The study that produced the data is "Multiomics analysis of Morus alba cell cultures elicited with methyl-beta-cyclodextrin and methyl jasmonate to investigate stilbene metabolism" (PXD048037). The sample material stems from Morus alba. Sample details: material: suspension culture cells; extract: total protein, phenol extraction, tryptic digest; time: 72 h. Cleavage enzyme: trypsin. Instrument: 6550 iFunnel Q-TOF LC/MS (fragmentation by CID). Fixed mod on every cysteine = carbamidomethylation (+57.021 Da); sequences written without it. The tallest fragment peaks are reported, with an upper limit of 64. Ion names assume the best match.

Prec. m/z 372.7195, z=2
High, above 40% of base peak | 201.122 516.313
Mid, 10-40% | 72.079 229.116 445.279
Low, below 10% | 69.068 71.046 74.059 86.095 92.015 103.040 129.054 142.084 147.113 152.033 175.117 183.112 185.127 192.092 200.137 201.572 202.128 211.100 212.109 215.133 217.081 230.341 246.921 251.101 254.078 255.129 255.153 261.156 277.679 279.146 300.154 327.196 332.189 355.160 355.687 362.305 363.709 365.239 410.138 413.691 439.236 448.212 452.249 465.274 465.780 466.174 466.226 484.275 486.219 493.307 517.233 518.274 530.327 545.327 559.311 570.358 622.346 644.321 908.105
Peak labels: 147.113: y1; 261.156: y2; 332.189: y3; 445.279: y4; 516.313: y5; 229.116: b2; 300.154: b3; 484.275: b5; 201.122: a2; 363.709: prec-18^2+; 185.127: int IA; 86.095: imm(L/I); 202.128: a2 isotope
Possible peptides:
1. DIALANK [fairly confident]
Elemental formula: C32H57N9O11
Theoretical neutral mass: 743.4178 Da
Mass error: +9.0 ppm
Intensity explained: 64%
Bond coverage: 5 of 6
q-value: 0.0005
Neutral mass: 743.424 Da
Residues whose order the peaks leave open: D1-I2